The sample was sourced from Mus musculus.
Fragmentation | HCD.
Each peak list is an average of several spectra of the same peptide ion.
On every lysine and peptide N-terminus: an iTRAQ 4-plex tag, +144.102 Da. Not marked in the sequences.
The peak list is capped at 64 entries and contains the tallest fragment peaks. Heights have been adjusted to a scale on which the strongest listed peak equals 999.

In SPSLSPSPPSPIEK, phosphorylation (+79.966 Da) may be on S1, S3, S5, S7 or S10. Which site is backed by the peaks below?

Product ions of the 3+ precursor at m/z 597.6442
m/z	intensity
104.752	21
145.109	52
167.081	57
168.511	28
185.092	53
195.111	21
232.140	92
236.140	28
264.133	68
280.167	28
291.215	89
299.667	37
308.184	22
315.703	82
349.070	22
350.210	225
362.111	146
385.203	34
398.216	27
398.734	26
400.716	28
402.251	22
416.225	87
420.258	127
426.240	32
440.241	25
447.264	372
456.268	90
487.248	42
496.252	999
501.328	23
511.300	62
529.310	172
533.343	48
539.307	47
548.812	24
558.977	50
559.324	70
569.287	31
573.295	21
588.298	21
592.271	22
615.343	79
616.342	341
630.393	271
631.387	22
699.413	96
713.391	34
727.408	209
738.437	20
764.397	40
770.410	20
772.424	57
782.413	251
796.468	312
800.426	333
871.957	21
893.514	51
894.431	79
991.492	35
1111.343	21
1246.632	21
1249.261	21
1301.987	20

Site assignment: S10 (SPSLSPSPPS[Phospho]PIEK). The fragment evidence, y7(2+) at 496.252, b7 at 800.426 and y7 at 991.492, agrees with S10 but not with S7. Agreement with y7(2+) at 496.252, b5 at 616.342 and b7 at 800.426 is found for S10 but not for S5. y7(2+) at 496.252, b5 at 616.342 and b7 at 800.426 can be explained by S10 but not by S3.

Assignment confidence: confident, 99%
Ion assignments: tag ion 145.109, int PS-H2O 167.081, int PS 185.092, int PP 195.111, b1 232.140, y1 291.215, y4(2+) 315.703, y5-H3PO4(2+) 350.210, int PPS[Phospho] 362.111, int PSLS 385.203, b3-H2O 398.216, y6-H3PO4(2+) 398.734, y2-H2O 402.251, b3 416.225, y2 420.258, y7-H3PO4(2+) 447.264, y7-H2O(2+) 487.248, y7(2+) 496.252, b4-H2O 511.300, b4 529.310, y3 533.343, y9-H3PO4(2+) 539.307, int PSLSPS 569.287, y9(2+) 588.298, b5 616.342, y4 630.393, y4 iso1 631.387, y5-H3PO4 699.413, b6 713.391, a7 772.424, b7-H2O 782.413, y6-H3PO4 796.468, b7 800.426, y7-H3PO4 893.514, y7 991.492